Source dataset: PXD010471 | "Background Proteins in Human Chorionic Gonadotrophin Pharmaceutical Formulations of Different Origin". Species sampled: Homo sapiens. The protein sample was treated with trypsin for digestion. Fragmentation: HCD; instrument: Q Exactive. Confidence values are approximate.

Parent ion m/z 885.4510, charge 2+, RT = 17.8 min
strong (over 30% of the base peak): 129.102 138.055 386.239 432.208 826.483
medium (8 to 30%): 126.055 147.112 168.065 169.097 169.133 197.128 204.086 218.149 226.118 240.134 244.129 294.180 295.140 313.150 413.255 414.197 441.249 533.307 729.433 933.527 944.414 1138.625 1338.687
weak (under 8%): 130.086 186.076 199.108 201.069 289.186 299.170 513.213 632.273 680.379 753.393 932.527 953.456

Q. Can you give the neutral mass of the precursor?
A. Neutral mass: 1768.887 Da; formula: (m/z − 1.00728) × 2.

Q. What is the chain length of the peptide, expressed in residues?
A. 17 amino acid residues.

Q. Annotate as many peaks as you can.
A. 147.112 = y1 +K; 218.149 = y2 +A; 289.186 = y3 +A; 386.239 = y4 +P; 533.307 = y5 +F; 729.433 = y7 +PV; 826.483 = y8 +P; 1138.625 = y11 +PSQ; 1338.687 = y13 +PC; 432.208 = b4; 632.273 = b6 +PC; 944.414 = b9 +PSQ; 129.102 = y1-H2O; 130.086 = y1-NH3; 299.170 = b3-H2O; 414.197 = b4-H2O; 169.097 = PA internal; 169.133 = PV-CO internal; 197.128 = PV internal; 201.069 = PC internal; 226.118 = QP internal; 240.134 = PAA internal; 244.129 = KD internal; 294.180 = PPV internal; 295.140 = PSQ-H2O internal; 313.150 = PSQ internal; 441.249 = PPVF internal; 513.213 = PCPSQ internal

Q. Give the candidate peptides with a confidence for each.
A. STKDPCPSQPPVFPAAK (prob. 99%)

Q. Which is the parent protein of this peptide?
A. Interleukin-18-binding protein (IL18BP, O95998), residues 46 to 62.

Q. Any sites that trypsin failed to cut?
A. The missed-cleavage count is 1, with no cut after K3.

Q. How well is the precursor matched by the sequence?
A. Using the theoretical m/z of 885.4482, one obtains an error of +3.2 ppm.

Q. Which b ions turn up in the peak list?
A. b4, b6 and b9.